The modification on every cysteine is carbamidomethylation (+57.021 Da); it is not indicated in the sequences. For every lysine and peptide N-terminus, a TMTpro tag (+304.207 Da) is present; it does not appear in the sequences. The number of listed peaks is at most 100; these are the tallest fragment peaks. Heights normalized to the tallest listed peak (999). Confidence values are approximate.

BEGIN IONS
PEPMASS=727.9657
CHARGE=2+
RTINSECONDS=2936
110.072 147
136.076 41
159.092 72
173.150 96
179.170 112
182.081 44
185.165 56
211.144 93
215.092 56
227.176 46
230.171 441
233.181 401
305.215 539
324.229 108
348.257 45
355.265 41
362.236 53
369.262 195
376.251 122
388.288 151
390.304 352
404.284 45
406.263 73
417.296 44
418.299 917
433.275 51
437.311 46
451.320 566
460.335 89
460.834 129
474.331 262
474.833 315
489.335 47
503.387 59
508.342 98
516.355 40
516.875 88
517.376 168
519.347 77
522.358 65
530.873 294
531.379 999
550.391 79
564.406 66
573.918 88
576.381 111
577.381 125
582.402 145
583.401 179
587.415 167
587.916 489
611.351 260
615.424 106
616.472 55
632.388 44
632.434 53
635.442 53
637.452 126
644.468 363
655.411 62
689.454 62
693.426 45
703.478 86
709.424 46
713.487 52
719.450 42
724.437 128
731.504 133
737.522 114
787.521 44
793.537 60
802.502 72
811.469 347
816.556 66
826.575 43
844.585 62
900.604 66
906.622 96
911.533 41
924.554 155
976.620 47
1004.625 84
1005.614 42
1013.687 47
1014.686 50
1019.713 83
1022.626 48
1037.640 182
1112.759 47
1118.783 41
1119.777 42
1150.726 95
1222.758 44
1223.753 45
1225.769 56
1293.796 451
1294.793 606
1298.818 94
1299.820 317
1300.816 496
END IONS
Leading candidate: LIISLCK - high, 90%; else LLISLCK - very low, 10%
Mass error: -1.3 ppm
Bond coverage: 6 of 6
Measured neutral mass: 1453.917 Da
Order not fixed by the main ion series: none
Identified fragments (first sequence): 305.215 tag ion | 390.304 a_1 | 418.299 b_1 | 451.320 y_1 | 503.387 a_2 | 531.379 b_2 | 611.351 y_2 | 616.472 a_3 | 644.468 b_3 | 713.487 b_4-H2O | 719.450 precursor-NH3++ | 724.437 y_3 | 731.504 b_4 | 811.469 y_4 | 826.575 b_5-H2O | 844.585 b_5 | 924.554 y_5 | 976.620 a_6 | 1004.625 b_6 | 1037.640 y_6

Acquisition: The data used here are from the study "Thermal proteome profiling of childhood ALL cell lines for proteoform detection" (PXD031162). Organism: Homo sapiens. Sample details: material: cells; health: childhood B cell precursor acute lymphoblastic leukemia; extract: soluble protein after heat treatment; fraction: 56. The protein sample was treated with trypsin for digestion. The spectra come from Q Exactive HF, and fragmentation was by HCD.